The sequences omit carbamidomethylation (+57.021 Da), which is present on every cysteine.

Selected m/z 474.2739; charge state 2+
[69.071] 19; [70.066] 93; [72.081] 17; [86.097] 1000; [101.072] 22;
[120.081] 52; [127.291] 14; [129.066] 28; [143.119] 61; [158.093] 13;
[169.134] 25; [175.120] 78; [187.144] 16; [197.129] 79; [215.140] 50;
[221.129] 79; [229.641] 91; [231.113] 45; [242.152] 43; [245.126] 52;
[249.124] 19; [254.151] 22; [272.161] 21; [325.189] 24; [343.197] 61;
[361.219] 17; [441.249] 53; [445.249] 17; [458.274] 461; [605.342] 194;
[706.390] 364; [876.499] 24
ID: AGITFPVSR
Match confidence: 99%
Mods: none; Elemental formula: C43H70N12O12; Mass error: +10.2 ppm; Share of listed intensity explained: 97%; Bond coverage: 7 of 8; Protein: Histone H2AX (H2AX, Q54WG6); Species: Dictyostelium discoideum
Interpreted peaks:
175.120  y1
361.219  y3
458.274  y4
229.641  y4^2
605.342  y5
706.390  y6
876.499  y8
129.066  b2
242.152  b3
343.197  b4
158.093  y1-NH3
245.126  y2-NH3
441.249  y4-NH3
221.129  y4-NH3^2
325.189  b4-H2O
101.072  a2
169.134  internal PV-CO
187.144  internal IT-CO
197.129  internal PV
215.140  internal IT
231.113  internal TF-H2O
249.124  internal TF
254.151  internal GIT-H2O
272.161  internal GIT
445.249  internal TFPV
70.066  imm. P
72.081  imm. V
86.097  imm. L/I
120.081  imm. F

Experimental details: Sampled organism(s): Dictyostelium discoideum. Proteins were proteolysed with trypsin. Peptides were fragmented with HCD and the spectra were recorded on Q Exactive.